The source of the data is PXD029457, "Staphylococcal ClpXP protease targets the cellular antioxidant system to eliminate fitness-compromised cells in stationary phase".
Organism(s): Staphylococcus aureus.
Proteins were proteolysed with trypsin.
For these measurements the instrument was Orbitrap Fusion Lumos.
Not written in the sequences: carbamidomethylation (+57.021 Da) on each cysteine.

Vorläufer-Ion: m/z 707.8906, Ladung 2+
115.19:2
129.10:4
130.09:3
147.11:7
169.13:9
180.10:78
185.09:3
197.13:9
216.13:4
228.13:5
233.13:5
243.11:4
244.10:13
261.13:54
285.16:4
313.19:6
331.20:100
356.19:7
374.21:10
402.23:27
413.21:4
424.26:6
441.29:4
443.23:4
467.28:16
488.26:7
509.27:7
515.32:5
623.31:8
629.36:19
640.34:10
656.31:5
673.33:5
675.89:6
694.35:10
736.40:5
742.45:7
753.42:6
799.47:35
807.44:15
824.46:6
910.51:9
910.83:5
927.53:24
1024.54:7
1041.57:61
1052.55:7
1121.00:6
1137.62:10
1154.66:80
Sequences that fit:
#1 LM[Oxidation]LNQGINLAPSK [99%]
Chemical formula: C61H107N17O19S | Protein's organism: Staphylococcus aureus | Measured neutral mass: 1413.767 Da
Fragment matches: y1 = 147.11, y3 = 331.20, y4 = 402.23, y5 = 515.32, y6 = 629.36, y7 = 742.45, y8 = 799.47, y9 = 927.53, y10 = 1041.57, y11 = 1154.66, b2 = 261.13, b3 = 374.21, b4 = 488.26, b6 = 673.33, y1-H2O = 129.10, y1-NH3 = 130.09, y2-H2O = 216.13, y3-H2O = 313.19, y9-NH3 = 910.51, y10-NH3 = 1024.54, y11-NH3 = 1137.62, b2-CH4SO = 197.13, b3-H2O = 356.19, b4-CH4SO = 424.26, b6-NH3 = 656.31, a2 = 233.13, precursor-CH4SO^2 = 675.89, PS internal = 185.09, LN internal = 228.13, NQ internal = 243.11, GIN internal = 285.16, LNQG internal = 413.21